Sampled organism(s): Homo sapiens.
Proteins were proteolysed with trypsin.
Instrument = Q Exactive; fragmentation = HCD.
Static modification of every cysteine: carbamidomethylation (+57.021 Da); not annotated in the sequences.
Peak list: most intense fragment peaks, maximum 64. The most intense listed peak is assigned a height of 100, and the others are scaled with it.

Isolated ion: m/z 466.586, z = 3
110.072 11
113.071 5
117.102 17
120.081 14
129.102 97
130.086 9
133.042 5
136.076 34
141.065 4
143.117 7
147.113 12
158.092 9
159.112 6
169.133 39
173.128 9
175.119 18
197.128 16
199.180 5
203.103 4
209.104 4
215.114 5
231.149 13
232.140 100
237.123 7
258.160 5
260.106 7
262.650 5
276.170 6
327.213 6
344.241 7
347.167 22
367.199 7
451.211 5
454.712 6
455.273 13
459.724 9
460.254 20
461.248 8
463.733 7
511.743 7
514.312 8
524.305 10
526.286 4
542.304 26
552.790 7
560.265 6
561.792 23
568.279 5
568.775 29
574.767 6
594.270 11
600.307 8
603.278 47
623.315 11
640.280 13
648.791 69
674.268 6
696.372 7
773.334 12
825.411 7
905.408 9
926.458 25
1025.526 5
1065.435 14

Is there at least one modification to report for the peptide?
Modifications to report: none.

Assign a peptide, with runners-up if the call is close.
KFPVTENSKGYK 99%

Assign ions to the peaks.
147.113,y1
367.199,y3
696.372,y6
825.411,y7
926.458,y8
463.733,y8^2+
1025.526,y9
561.792,y10^2+
276.170,b2
129.102,y1-18
130.086,y1-17
552.790,y10-18^2+
258.160,b2-18
120.081,imm(F)
136.076,imm(Y)

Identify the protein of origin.
Nicotinamide phosphoribosyltransferase (NAMPT, P43490), residues 331 to 342.

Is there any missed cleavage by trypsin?
2 (after K1 and K9).